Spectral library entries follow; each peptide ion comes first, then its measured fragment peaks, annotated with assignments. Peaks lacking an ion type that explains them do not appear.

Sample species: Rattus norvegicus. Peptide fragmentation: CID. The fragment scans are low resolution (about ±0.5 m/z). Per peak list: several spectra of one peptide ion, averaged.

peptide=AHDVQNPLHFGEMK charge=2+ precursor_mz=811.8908
803.10 | 1.000 precursor-H2O²⁺
708.10 | 0.709 y12²⁺
958.40 | 0.653 y8
748.30 | 0.530 y6
665.30 | 0.514 b6
1072.50 | 0.410 y9
611.30 | 0.390 y5
959.30 | 0.340 y8 isotope
1345.50 | 0.328 b12
1414.60 | 0.280 y12
1299.60 | 0.262 y11
1346.40 | 0.260 b12 isotope
1073.40 | 0.256 y9 isotope
1415.50 | 0.252 y12 isotope
324.10 | 0.240 b3
875.40 | 0.231 b8
551.20 | 0.228 b5
1300.50 | 0.226 y11 isotope
1159.40 | 0.222 b10
749.30 | 0.219 y6 isotope
1160.40 | 0.202 b10 isotope
423.10 | 0.190 b4
666.30 | 0.183 b6 isotope
1183.50 | 0.180 y10-NH3
1200.50 | 0.173 y10
612.30 | 0.147 y5 isotope
1201.60 | 0.145 y10 isotope
464.30 | 0.141 y4
776.50 | 0.136 y13²⁺
Reliability: 99%

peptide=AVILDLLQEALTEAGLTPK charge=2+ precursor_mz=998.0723
1650.60 | 1.000 b16
1651.60 | 0.322 b16 isotope
1751.70 | 0.282 b17
345.30 | 0.250 y3
1480.60 | 0.142 b14
1752.70 | 0.131 b17 isotope
1179.40 | 0.116 b11
816.40 | 0.096 y8
1537.50 | 0.094 b15
1632.60 | 0.091 b16-H2O
1391.50 | 0.083 b13-H2O
586.40 | 0.081 y6
1066.40 | 0.079 b10
1280.60 | 0.078 b12
1733.60 | 0.078 b17-H2O
911.50 | 0.066 y9-H2O
1409.60 | 0.061 b13
798.40 | 0.048 y8-H2O
1481.50 | 0.044 b14 isotope
929.50 | 0.042 y9
Reliability: 99%

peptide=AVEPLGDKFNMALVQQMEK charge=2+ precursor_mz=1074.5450
925.20 | 1.000 y16²⁺
1466.70 | 0.163 y12
1485.70 | 0.161 b14
1338.60 | 0.146 y11
946.30 | 0.145 y8
762.40 | 0.140 y6
1467.80 | 0.120 y12 isotope
1191.50 | 0.114 y10
663.30 | 0.112 y5
875.40 | 0.108 y7
1486.80 | 0.102 b14 isotope
1339.70 | 0.096 y11 isotope
1386.60 | 0.071 b13
957.50 | 0.065 b9
1638.70 | 0.061 y14
820.10 | 0.060 y14²⁺
1192.60 | 0.059 y10 isotope
Reliability: 99%

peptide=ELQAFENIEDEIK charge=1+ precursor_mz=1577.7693
1559.70 | 1.000 precursor-H2O
927.50 | 0.113 b8-H2O
860.50 | 0.084 y7
928.50 | 0.081 b8-H2O isotope
861.50 | 0.034 y7 isotope
Reliability: 99%